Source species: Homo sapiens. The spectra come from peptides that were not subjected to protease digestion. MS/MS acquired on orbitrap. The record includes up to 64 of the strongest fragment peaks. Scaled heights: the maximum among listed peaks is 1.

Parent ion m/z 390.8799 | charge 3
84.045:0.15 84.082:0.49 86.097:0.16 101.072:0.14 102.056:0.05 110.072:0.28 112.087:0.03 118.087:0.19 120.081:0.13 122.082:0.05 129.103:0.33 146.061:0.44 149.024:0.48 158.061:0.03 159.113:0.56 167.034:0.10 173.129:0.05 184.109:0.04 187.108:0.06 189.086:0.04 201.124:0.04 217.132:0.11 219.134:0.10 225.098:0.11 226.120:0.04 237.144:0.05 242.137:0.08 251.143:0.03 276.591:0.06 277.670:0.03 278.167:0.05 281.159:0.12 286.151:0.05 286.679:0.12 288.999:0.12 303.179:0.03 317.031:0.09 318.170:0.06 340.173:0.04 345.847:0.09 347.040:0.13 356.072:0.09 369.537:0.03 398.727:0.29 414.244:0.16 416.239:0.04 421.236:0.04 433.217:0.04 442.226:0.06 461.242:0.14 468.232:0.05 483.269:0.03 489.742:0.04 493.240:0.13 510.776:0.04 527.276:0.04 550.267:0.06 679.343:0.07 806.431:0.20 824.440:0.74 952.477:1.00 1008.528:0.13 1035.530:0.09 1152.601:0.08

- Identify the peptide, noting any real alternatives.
  REKSVSHQTV
Certainty: 0.99

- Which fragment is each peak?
    84.05 immonium E-18
  84.08 immonium K-17
  101.07 immonium Q
  102.06 immonium E
  110.07 immonium H
  112.09 immonium R-17
  118.09 y1
  201.12 y2-18
  219.13 y2
  242.14 b4-18^2+
  251.14 b4^2+
  286.15 b2
  414.24 b3
  468.23 b8-17^2+
  483.27 b4-18
  527.28 b9^2+
  806.43 b7-18
  824.44 b7
  1035.53 b9-18

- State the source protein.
  Transforming acidic coiled-coil-containing protein 2 (TACC2, O95359), residues 2802 to 2811.

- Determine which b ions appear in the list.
  b2, b3, b4, b7 and b9.

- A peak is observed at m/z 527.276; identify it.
  m/z 527.276 is b9^2+: the first 9 residues (REKSVSHQT), charge 2+.

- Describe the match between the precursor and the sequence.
  Calculation gives m/z 390.8790, hence an error of +2.2 ppm.